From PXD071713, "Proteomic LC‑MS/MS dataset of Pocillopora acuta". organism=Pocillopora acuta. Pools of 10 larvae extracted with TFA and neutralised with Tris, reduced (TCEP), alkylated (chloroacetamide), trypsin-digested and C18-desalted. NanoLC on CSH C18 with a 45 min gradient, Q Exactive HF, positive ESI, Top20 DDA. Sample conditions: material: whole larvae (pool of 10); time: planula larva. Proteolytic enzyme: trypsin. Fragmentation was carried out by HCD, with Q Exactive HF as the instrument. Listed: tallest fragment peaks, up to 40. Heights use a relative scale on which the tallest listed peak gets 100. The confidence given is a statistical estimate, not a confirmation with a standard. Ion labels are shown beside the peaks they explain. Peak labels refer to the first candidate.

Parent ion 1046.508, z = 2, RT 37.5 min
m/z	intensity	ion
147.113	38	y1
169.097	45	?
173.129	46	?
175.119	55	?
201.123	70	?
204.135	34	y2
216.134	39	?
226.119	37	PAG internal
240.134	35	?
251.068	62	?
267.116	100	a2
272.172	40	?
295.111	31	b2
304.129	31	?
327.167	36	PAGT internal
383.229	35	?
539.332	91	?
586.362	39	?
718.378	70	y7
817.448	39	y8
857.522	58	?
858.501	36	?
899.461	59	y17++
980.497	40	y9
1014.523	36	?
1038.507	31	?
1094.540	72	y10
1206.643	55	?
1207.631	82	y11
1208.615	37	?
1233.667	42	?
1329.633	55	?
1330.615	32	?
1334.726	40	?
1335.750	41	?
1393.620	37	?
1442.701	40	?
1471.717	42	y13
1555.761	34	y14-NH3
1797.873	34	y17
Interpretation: M(+15.99)FPAGTTYLNYVATNEVGK (secure)
Chemical formula: C94H142N22O30S; Monoisotopic mass: 2090.9983 Da; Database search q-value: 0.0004; Protein: Uncharacterized protein (pdam_00023982, A0A3M6UMP9); Residues: 663-681; Measured neutral mass: 2091.001 Da; Order taken from the database: M1-F2, P3-T6, T7-Y8, A13-V17